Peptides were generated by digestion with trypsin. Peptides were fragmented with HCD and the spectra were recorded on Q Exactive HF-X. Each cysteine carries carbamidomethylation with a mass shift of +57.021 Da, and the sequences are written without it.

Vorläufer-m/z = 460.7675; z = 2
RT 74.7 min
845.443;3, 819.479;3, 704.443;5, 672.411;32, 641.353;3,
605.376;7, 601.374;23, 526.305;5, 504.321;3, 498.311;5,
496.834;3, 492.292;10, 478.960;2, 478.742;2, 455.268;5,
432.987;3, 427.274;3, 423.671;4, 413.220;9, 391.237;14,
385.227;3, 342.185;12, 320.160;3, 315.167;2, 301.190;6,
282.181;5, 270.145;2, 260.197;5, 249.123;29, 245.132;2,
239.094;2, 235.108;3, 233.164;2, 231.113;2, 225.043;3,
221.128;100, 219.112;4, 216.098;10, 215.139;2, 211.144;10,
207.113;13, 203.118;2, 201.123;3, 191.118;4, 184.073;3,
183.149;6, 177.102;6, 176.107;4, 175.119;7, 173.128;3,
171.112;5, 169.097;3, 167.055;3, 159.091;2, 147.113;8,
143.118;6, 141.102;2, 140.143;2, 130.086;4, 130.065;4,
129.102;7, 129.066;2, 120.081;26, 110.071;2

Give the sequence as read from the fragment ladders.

For the precursor at m/z 460.7675 in charge state 2+, the neutral mass is 919.520 Da.

Reading the y ions from the C-terminus, with water plus a proton (19.018) as the start:
y1 147.113: +128.095 = K
y2 260.197: +113.084 = L/I
y3 391.237: +131.040 = M
y4 504.321: +113.084 = L/I
y5 601.374: +97.053 = P
y6 672.411: +71.037 = A
y7 819.479: +147.068 = F
Remainder from the last y ion to MH+: 101.05 = T

b ladder from the N-terminus, baseline proton = 1.007:
b2 249.123: +248.116 = perhaps F + T (order unknown)
b3 320.160: +71.037 = A

The spectrum matches TFAPIMLK, whose calculated mass is 919.520 Da. The steps do not tell L from I, so the letters chosen there are not shown by the ladders.

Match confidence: high, 99%
Assigned peaks: 147.113 y1, 260.197 y2, 391.237 y3, 504.321 y4, 601.374 y5, 301.190 y5^2, 672.411 y6, 819.479 y7, 249.123 b2, 320.160 b3, 129.102 y1-18, 130.086 y1-17, 231.113 b2-18, 221.128 a2, 141.102 int. AP-28, 169.097 int. AP, 183.149 int. PI-28, 191.118 int. FA-28, 211.144 int. PI, 219.112 int. FA, 245.132 int. IM, 282.181 int. API, 342.185 int. PIM, 413.220 int. APIM, 455.268 int. PIML, 120.081 immonium F